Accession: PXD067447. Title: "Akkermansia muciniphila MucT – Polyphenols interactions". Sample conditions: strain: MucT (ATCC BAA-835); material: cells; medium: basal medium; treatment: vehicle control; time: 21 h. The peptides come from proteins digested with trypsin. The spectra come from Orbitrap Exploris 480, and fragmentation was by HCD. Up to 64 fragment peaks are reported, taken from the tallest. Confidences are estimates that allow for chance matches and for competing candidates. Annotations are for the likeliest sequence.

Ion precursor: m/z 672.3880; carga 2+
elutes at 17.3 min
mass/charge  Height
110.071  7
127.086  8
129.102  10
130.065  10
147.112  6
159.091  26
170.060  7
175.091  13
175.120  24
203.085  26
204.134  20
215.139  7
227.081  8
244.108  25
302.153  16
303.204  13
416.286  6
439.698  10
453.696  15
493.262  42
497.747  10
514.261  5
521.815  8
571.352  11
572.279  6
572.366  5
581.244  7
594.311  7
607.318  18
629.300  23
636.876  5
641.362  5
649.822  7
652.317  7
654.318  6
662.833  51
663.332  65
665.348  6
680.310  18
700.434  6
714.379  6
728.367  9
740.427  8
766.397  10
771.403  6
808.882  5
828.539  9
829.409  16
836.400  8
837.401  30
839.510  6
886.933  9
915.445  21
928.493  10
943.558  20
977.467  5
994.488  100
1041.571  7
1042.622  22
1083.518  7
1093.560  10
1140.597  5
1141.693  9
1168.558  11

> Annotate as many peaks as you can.
147.112 y1, 204.134 y2, 303.204 y3, 416.286 y4, 700.434 y7, 828.539 y8, 943.558 y9, 1042.622 y10, 521.815 y10²⁺, 1141.693 y11, 571.352 y11²⁺, 636.876 y12²⁺, 203.085 b2, 302.153 b3, 928.493 b9, 1041.571 b10, 129.102 y1-H2O, 175.091 a2

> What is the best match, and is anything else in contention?
AMVVDKQGVIVGK [secure, 99%]
Likely interfering peptide: WGVGGGGQSHVPMTAGPHQR, charge 3, m/z 672.66; its peaks: 175.120 y1, 244.108 b2, 594.311 y5, 665.348 y6, 766.397 y7, 994.488 y9, 1093.560 y10